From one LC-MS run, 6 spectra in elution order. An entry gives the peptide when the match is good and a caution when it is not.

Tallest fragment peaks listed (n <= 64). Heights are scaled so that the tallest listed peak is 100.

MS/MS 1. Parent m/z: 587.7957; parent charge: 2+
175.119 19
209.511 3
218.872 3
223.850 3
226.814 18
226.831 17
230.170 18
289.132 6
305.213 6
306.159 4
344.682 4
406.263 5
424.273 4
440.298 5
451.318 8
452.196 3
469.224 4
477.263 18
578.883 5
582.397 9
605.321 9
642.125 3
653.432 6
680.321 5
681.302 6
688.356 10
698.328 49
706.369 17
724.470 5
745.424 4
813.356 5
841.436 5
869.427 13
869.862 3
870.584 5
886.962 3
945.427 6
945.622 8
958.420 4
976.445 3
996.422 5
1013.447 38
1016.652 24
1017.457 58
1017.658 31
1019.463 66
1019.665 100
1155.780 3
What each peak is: y1 +R 175.12, y2 +M 306.16, y3 +Y 469.22, y5 +QT 698.33, y6 +D 813.36, b2 +[+304.2071]-GD 477.26, b3 +Q 605.32, b4 +T 706.37, b5 +Y 869.43, y2-NH3 289.13, y3-NH3 452.20, y5-H2O 680.32, y5-NH3 681.30, b4-H2O 688.36, a5 841.44, cleaved tag 305.21
Leading candidate: [+304.2071]-GDQTYMR - very strong
PTMs: a TMTpro tag on the N-terminus | Chemical formula: C43[13C]7H80N12[15N]2O16S | Share of listed intensity explained: 27% | Backbone bonds with an ion: 6 of 6 | Precursor neutral mass: 1173.577 Da

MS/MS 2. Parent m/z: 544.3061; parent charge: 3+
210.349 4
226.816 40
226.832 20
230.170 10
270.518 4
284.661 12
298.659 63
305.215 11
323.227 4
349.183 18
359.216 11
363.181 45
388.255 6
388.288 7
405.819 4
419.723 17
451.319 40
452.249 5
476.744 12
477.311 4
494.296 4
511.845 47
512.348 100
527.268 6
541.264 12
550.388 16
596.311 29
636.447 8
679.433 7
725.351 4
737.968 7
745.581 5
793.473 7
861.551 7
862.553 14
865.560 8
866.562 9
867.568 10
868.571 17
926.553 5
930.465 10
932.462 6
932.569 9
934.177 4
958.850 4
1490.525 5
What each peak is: y1 +K[+304.2071] 451.32, y2 +V 550.39, y3 +E 679.43, y4 +N 793.47, b3 +[+304.2071]-GD[-18.0106]H 596.31, b3^2 298.66, b4 +E 725.35, b4^2 363.18, b5^2 +L 419.72, b6^2 +N 476.74, b7^2 +E 541.26, cleaved tag 305.22
Leading candidate: [+304.2071]-GD[-18.0106]HELNEVK[+304.2071] - strong
PTMs: a TMTpro tag on the N-terminus, dehydration on D2 and a TMTpro tag on K9 | Chemical formula: C59[13C]14H117N15[15N]4O22 | Share of listed intensity explained: 38% | Backbone bonds with an ion: 6 of 8 | Precursor neutral mass: 1629.896 Da

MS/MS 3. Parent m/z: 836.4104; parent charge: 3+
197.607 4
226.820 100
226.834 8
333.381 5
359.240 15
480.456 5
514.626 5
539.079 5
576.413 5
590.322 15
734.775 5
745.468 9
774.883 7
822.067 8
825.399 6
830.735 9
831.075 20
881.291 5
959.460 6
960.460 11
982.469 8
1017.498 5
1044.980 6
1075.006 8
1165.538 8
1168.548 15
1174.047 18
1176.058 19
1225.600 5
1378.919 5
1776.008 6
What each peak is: y3 +ALR 359.24, y19^2 959.46, y21^2 +GN 1044.98, b3 +[+304.2071]-NGN 590.32, b7 960.46, b8 +G 1017.50, b19^2 1075.01, y9-NH3 982.47, y12-NH3 1225.60, prec-NH3^3 830.74, prec-NH3^3 isotope 831.08
Leading candidate: [+304.2071]-NGNPSGEGFTSGVTN[-17.0265]NGRDALR - very weak; or [+304.2071]-NGNPSGEGFTSGVTNN[-17.0265]GRDALR - very weak
Precursor neutral mass: 2506.209 Da

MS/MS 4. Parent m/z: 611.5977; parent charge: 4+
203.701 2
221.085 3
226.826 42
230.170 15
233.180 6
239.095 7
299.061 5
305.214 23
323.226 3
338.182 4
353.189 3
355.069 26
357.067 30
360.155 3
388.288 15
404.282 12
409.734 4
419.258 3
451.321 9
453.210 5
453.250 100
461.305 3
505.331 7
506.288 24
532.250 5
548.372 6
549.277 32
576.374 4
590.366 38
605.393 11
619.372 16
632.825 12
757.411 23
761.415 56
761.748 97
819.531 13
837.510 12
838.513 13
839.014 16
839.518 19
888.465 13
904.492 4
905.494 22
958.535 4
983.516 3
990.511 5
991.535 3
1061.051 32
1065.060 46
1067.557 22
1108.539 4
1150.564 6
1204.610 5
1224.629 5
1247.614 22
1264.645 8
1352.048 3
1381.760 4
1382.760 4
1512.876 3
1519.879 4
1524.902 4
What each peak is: y2 +YR 338.18, y4 +PN 549.28, y5^2 +R 353.19, y6^2 +I 409.73, y7 +S 905.49, y7^2 453.25, y10 +PFD 1264.65, y10^2 632.83, b2 +[+304.2071]-GG 419.26, b3 +S 506.29, b4 +L 619.37, b6^2 +QK[+304.2071] 590.37, y4-NH3 532.25, y7-NH3 888.47, y9-NH3 1150.56, y10-NH3 1247.61, y12-NH3^2 904.49, int PFD 360.16, cleaved tag 305.21
Leading candidate: [+304.2071]-GGSLQK[+304.2071]PFDSIRPNYR - very strong
PTMs: a TMTpro tag on the N-terminus and a TMTpro tag on K6 | Chemical formula: C97[13C]14H177N27[15N]4O30 | Share of listed intensity explained: 36% | Backbone bonds with an ion: 9 of 15 | Species: Bdellovibrio bacteriovorus | Precursor neutral mass: 2442.362 Da

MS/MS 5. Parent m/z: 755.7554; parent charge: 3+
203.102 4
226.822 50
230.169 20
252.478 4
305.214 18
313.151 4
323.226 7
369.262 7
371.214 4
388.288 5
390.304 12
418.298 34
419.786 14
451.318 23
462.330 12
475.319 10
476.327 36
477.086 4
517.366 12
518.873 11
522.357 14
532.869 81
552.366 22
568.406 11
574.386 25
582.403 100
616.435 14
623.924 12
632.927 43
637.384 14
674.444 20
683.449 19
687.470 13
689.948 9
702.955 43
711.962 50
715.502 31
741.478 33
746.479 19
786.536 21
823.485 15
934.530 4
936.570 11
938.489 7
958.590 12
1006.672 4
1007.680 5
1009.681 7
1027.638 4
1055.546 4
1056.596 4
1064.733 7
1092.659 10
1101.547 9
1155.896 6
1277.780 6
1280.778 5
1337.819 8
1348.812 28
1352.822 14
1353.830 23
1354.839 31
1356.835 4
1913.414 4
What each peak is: y1 +K[+304.2071] 451.32, y2 +A 522.36, y3 +N[+0.9840] 637.38, y5 +WD 938.49, y6 +Y 1101.55, b1 +[+304.2071]-L 418.30, b2 +V 517.37, b3 +V 616.44, b4 +V 715.50, b7 +PNT 1027.64, a1 390.30, cleaved tag 305.21
Leading candidate: [+304.2071]-LVVVPNTHYWDN[+0.9840]AK[+304.2071] - very strong
PTMs: a TMTpro tag on the N-terminus, deamidation on N12 and a TMTpro tag on K14 | Chemical formula: C93[13C]14H163N21[15N]4O28 | Share of listed intensity explained: 17% | Backbone bonds with an ion: 10 of 13 | Precursor neutral mass: 2264.244 Da

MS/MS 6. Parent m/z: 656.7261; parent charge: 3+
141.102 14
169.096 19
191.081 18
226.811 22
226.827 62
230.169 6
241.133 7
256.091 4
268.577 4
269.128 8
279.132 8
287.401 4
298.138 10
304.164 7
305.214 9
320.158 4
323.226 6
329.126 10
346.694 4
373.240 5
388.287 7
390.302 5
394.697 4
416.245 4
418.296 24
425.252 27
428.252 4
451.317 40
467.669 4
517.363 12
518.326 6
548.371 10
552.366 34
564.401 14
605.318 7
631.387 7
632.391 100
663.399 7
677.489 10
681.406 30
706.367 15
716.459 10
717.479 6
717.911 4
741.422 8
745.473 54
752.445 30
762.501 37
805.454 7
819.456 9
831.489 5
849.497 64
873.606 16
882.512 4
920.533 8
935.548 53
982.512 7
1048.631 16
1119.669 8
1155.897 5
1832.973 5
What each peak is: y1 +K[+304.2071] 451.32, y2 +T 552.37, y3 +E 681.41, y4 +A 752.45, y5 +P 849.50, y5^2 425.25, y6 +A 920.53, b1 +[+304.2071]-I 418.30, b2 +V 517.36, b3 +D 632.39, b4 +I 745.47, b5 +W[+3.9949] 935.55, b6 +L 1048.63, b7 +A 1119.67, y3-H2O 663.40, y5-H2O 831.49, y5-H2O^2 416.25, a1 390.30, a4 717.48, int AP-CO 141.10, int AP 169.10, int PAE 298.14, int IW[+3.9949] 304.16, cleaved tag 305.21
Leading candidate: [+304.2071]-IVDIW[+3.9949]LAPAETK[+304.2071] - strong
PTMs: a TMTpro tag on the N-terminus, oxidation to kynurenine on W5 and a TMTpro tag on K12 | Chemical formula: C79[13C]14H152N16[15N]4O25 | Share of listed intensity explained: 61% | Backbone bonds with an ion: 11 of 11 | Species: Bdellovibrio bacteriovorus | Precursor neutral mass: 1967.156 Da

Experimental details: Digestion: trypsin. MS used: Orbitrap Fusion Lumos.